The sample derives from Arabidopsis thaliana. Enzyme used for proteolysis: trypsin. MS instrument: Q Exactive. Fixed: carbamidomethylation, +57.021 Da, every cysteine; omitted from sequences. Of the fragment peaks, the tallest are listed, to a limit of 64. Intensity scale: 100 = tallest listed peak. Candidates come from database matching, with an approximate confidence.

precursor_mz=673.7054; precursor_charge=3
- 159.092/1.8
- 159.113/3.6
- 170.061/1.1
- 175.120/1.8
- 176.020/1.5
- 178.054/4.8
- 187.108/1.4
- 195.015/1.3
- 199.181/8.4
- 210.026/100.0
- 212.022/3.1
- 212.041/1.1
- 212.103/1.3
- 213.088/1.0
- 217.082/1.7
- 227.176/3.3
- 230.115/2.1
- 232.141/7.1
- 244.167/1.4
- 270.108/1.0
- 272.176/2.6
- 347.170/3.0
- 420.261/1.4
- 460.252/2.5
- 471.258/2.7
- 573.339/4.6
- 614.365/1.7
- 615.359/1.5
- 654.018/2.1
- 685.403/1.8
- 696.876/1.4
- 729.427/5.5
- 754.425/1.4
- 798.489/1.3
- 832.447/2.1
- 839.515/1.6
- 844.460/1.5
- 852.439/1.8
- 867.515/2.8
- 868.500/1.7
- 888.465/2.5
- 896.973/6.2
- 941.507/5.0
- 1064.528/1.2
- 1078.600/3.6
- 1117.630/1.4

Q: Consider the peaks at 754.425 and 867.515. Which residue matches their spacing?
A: Here the gap is 113.090, a match for leucine or isoleucine (L/I) with its residue mass of 113.084.

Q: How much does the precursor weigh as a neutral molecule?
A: Neutral mass: 2018.094 Da; formula: (m/z − 1.00728) × 3.

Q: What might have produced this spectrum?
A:
  LLEAGRNLPNPDGVLIN[Deamidated]GR [0.99]

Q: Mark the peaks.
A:
175.120  y1+
232.141  y2+
347.170  y3+
460.252  y4+
573.339  y5+
729.427  y7+
844.460  y8+
941.507  y9+
471.258  y9++
832.447  y16++
896.973  y17++
227.176  b2+
754.425  b7+
867.515  b8+
1078.600  b10+
888.465  y17-NH3++
199.181  a2+
839.515  a8+
270.108  int. PDG

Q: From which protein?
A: At4g22010 (SKS4, O65449), residues 177 to 195 (other genes whose proteins hold it: 1).

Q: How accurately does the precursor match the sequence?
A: +1.7 ppm, based on a calculated m/z of 673.7042.